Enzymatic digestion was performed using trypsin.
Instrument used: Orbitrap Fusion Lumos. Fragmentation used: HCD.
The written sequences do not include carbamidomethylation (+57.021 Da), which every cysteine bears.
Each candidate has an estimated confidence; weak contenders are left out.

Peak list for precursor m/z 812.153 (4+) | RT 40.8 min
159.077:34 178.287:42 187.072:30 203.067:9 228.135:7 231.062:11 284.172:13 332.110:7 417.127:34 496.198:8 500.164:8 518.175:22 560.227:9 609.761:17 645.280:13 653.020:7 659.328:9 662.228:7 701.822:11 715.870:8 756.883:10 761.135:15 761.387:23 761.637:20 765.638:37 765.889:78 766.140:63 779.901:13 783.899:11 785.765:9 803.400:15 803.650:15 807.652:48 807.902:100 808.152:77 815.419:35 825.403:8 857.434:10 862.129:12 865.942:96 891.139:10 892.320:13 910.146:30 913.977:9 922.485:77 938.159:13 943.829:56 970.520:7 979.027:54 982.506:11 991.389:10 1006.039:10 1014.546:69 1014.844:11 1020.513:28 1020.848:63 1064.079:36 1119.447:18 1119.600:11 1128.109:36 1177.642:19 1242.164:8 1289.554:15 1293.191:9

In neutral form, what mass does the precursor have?
(m/z − 1.00728) × 4 = 3244.583 Da.

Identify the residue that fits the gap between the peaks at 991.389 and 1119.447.
Gap: 128.058 | Match: glutamine (Q) | Residue mass: 128.059

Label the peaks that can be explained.
284.172	y2 +HK
825.403	y7
659.328	y11++
715.870	y12++ +I
779.901	y13++ +Q
815.419	y14++ +A
865.942	y15++ +T
922.485	y16++ +L
979.027	y17++ +L
653.020	y17+++
1014.546	y18++ +A
1064.079	y19++ +V
1128.109	y20++ +Q
1177.642	y21++ +V
1242.164	y22++ +E
862.129	y23+++ +T
891.139	y24+++ +S
910.146	y25+++ +G
943.829	y26+++ +T
1020.513	y28+++ +N[Deamidated]D
765.638	y28++++
187.072	b2 +DA
417.127	b4 +N[Deamidated]D
518.175	b5 +T
662.228	b7 +GS
892.320	b9 +TE
991.389	b10 +V
1119.447	b11 +Q
1289.554	b13 +VA
857.434	y15-NH3++
913.977	y16-NH3++
970.520	y17-NH3++
1006.039	y18-NH3++
1119.600	y20-NH3++
500.164	b5-H2O
159.077	a2
807.652	p-H2O++++
807.902	p-NH3++++
203.067	internal N[Deamidated]D-CO
228.135	internal VQ
231.062	internal N[Deamidated]D
332.110	internal N[Deamidated]DT
765.889	y28++++ M+1
766.140	y28++++ M+2
808.152	p-NH3++++ M+1
1020.848	y28+++ M+1

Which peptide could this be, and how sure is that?
DAN[Deamidated]DTGSTEVQVALLTAQINHLQGHFAEHK, probability 95%